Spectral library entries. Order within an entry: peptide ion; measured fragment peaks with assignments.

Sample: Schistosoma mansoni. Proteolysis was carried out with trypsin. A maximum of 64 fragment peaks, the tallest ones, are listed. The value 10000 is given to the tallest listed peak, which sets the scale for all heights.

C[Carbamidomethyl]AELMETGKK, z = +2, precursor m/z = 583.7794
129.102 10000 y1-H2O | 204.080 7124 a2 | 935.484 6021 y8 | 806.448 5996 y7 | 693.360 5303 y6 |
361.117 5215 b3 | 84.081 4487 imm(K-NH3) | 232.075 3362 b2 | 133.043 2734 a1 | 773.343 2438 |
394.673 2343 | 110.072 2286 | 433.277 2200 y4 | 147.113 1864 y1 | 86.097 1473 imm(L/I) |
130.086 1447 y1-NH3 | 874.393 1300 | 292.166 1261 | 394.701 1257 | 141.066 1162 |
136.076 1158 | 1006.520 1082 y9 | 187.054 1047 | 394.628 1042 | 1191.347 985 |
1082.896 952 | 828.294 951 | 705.858 909 | 287.171 901 internal TGK | 826.314 839 |
175.119 822 | 186.124 778 internal GK | 544.308 684 y5-H2O | 113.071 637 | 530.040 604 |
575.104 602 | 258.144 538 | 473.354 537 | 258.939 478 | 85.028 477 |
128.150 466 | 270.207 465 | 112.630 450 | 234.251 434 | 187.433 422 |
109.838 421 | 247.081 405 | 206.745 402 | 99.770 376 | 120.017 374 |
189.350 369 | 173.093 361
Match confidence: 99%

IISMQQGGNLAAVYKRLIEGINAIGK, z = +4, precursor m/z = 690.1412
199.180 10000 a2 | 2057.182 4756 y20 | 204.134 3125 y2 | 227.175 3010 b2 | 191.082 2451 |
1569.448 2198 | 1716.011 1644 y16 | 672.405 1570 y7 | 573.339 1372 | 581.267 1324 |
347.138 1313 internal SMQ | 945.515 1238 | 314.208 1237 b3 | 219.080 1146 internal SM | 317.219 1061 y3 |
1474.870 1056 y13 | 296.197 1039 b3-H2O | 801.444 1008 y8 | 2295.275 976 y22-H2O | 240.098 934 |
726.266 899 | 1085.110 894 | 1328.759 884 | 257.125 876 internal QQ | 260.106 829 internal MQ |
502.298 782 y5 | 1512.875 734 | 3060.210 719 | 468.184 678 | 453.209 677 |
388.256 629 y4 | 823.494 598 | 1093.119 572 y21^2+ | 229.093 552 internal GGN | 392.331 541 |
201.123 539 internal IS | 239.114 488 | 1400.795 414 | 1441.840 395 | 524.245 370 |
1271.728 369 | 859.011 349 | 816.366 334 | 1257.714 334 | 475.196 329 internal SMQQ |
974.582 322 | 723.412 320 | 2576.394 316 | 2502.377 311 | 972.589 305 |
242.150 302 internal AAV | 848.459 298 | 1569.194 285 | 787.976 284 | 1158.658 281 |
1399.831 276 | 987.530 274 | 297.119 268 | 364.165 264 | 233.165 254 |
929.453 252 b9 | 340.124 250 | 1143.686 248 | 236.106 247
Match confidence: 99%

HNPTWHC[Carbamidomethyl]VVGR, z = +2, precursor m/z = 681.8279
1111.547 10000 y9 | 110.072 4956 imm(H) | 252.109 3987 b2 | 207.087 1653 | 235.082 1305 b2-NH3 |
1225.589 1169 y10 | 727.368 1149 y6 | 129.102 956 | 913.447 934 y7 | 136.076 712 |
1236.556 500 | 224.114 461 a2 | 395.325 440 | 880.415 428 | 1093.527 406 y9-H2O |
741.354 405 | 590.307 383 y5 | 175.119 381 y1 | 870.328 379 | 102.055 367 |
147.113 328 | 395.354 308 | 781.340 294 internal PTWHC[Carbamidomethyl]V | 395.289 287 | 1014.487 278 y8 |
1049.510 200 | 215.139 198 | 1336.849 190 | 258.145 177 | 1037.889 175 |
625.317 166 | 453.150 159 | 961.476 158 | 667.891 144 | 872.341 138 |
548.882 136 | 505.708 135 | 675.984 132 | 619.579 128 | 232.140 123 y2 |
303.176 121 | 573.292 120 | 303.503 119 | 361.182 119 | 462.255 117 |
275.125 114 | 587.085 111 | 529.255 110 | 367.962 106 | 112.629 103 |
277.054 102 | 262.841 101
Match confidence: 99%

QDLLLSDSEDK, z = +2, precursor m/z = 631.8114
793.358 10000 y7 | 680.273 7915 y6 | 478.214 3870 y4 | 906.442 3733 y8 | 244.093 3315 b2 |
712.411 2986 | 262.140 2935 y2 | 357.177 2893 b3 | 1019.525 2700 y9 | 129.103 2551 y1-H2O |
226.083 2524 b2-H2O | 159.092 2258 | 259.123 2091 | 720.347 2061 | 339.166 1982 b3-H2O |
593.242 1940 y5 | 649.308 1904 | 147.113 1832 y1 | 136.076 1660 | 791.381 1537 |
452.251 1527 b4-H2O | 101.071 1416 a1 | 340.150 1350 b3-NH3 | 425.239 1203 | 878.417 1179 |
198.088 1177 | 227.066 1148 b2-NH3 | 175.119 1061 | 155.082 983 | 130.087 958 y1-NH3 |
143.118 892 | 216.098 892 a2 | 199.180 877 internal LL-CO | 565.334 844 b5-H2O | 268.166 818 |
655.387 770 | 312.155 741 | 110.072 717 | 373.174 693 y3-H2O | 181.061 691 |
453.237 679 b4-NH3 | 629.309 673 | 226.119 671 | 969.500 658 | 201.123 641 internal LS |
1134.555 625 y10 | 826.496 620 | 442.277 604 | 775.346 588 y7-H2O | 332.110 570 internal DSE |
534.171 563 | 120.081 562 | 401.132 548 | 424.257 520 | 199.072 506 internal SE-H2O |
227.176 496 internal LL | 562.278 487 | 294.145 486 | 199.347 451 | 584.353 426 |
244.130 411 y2-H2O | 871.450 409 | 828.384 408 | 217.082 405 internal SE
Match confidence: 99%